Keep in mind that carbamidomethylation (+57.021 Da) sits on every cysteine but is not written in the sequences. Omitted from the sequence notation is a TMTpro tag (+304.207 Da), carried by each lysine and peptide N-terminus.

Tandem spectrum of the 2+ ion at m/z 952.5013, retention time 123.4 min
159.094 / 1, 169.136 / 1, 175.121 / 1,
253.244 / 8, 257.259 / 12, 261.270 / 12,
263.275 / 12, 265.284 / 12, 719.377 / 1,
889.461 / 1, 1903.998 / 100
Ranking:
1. LDCPVVGWQQELR, 0.60
Neutral mass: 1902.988 Da
Fragment annotation: y1 175.121, b5 889.461, p 1903.998, imm W 159.094

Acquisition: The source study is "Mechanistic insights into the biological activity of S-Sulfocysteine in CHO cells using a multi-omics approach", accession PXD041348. Source organism: Cricetulus griseus. Sample conditions: run type: fraction series; strain: CHO-K1 GS; material: cells; extract: tryptic peptides, high pH reversed-phase fraction; fraction: fraction 3. Protein cleavage by trypsin. The experiment used timsTOF Pro as its mass spectrometer.